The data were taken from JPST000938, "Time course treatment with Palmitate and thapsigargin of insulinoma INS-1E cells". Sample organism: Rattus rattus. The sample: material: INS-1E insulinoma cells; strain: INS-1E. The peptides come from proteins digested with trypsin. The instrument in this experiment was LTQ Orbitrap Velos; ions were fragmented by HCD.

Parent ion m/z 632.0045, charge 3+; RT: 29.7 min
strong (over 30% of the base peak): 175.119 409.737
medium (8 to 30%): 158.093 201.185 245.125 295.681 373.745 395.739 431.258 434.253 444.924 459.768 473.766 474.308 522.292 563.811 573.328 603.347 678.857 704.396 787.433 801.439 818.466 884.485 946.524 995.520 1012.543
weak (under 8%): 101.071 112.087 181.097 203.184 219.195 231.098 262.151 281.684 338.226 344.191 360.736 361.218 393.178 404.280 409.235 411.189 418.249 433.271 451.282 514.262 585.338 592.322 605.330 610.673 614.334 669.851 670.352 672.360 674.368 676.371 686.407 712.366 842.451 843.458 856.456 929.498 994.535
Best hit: (+304.21)-ERLDQPM(+15.99)TEIVSR
Posterior probability: 99%
Lower-ranked matches: -
Formula: C72[13C]7H136N23[15N]O27S; Precursor error: -0.8 ppm; Share of listed intensity explained: 64%; Observed mass: 1892.992 Da
Identified fragments: 409.737 is b4²⁺; 175.119 is y1; 603.347 is y5; 473.766 is b5²⁺; 884.485 is y8-CH4SO; 818.466 is b4; 295.681 is b2²⁺; 474.308 is y4; 704.396 is y6; 573.328 is b2-NH3; 787.433 is y7-CH4SO; 434.253 is b1; 1012.543 is y9-CH4SO; 245.125 is y2-NH3; 946.524 is b5; 801.439 is b4-NH3; 158.093 is y1-NH3; 522.292 is b6²⁺; 361.218 is y3; 262.151 is y2; 610.673 is parent-CH4SO³⁺; 231.098 is int(TE); 112.087 is imm(R-NH3); 686.407 is b3-NH3; 929.498 is b5-NH3; 585.338 is y5-H2O; 344.191 is y3-NH3; 101.071 is imm(Q)